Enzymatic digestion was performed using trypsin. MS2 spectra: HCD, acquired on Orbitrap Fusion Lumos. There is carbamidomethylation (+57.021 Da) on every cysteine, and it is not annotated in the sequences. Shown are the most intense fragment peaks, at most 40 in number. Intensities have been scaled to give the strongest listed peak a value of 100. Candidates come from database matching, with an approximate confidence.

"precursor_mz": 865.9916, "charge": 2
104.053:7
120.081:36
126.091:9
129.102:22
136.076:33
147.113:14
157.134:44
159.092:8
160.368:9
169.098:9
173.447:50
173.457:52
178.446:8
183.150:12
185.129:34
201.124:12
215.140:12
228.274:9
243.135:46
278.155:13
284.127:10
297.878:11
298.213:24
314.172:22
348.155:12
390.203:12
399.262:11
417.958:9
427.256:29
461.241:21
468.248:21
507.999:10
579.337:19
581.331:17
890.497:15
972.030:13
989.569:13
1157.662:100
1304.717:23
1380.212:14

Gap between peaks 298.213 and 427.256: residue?
The match is glutamate (E): gap 129.043, residue mass 129.043.

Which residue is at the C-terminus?
K (lysine).

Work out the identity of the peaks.
147.113 [y1], 278.155 [y2], 890.497 [y8], 989.569 [y9], 1157.662 [y11], 579.337 [y11^2+], 1304.717 [y12], 185.129 [b2], 298.213 [b3], 427.256 [b4], 129.102 [y1-H2O], 157.134 [a2], 399.262 [a4], 169.098 [int(PA)], 201.124 [int(LS)], 215.140 [int(IE-CO)], 243.135 [int(IE)], 314.172 [int(AEI)], 390.203 [int(IEF)], 468.248 [int(PAVAE)], 581.331 [int(PAVAEI)], 104.053 [imm M], 120.081 [imm F]

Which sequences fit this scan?
AIIEFPAVAEILSVMK
Assignment confidence: high
Could also be: -

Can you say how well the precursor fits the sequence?
Theoretical m/z 865.9917; mass error -0.1 ppm.

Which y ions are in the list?
y1, y2, y8, y9, y11 and y12.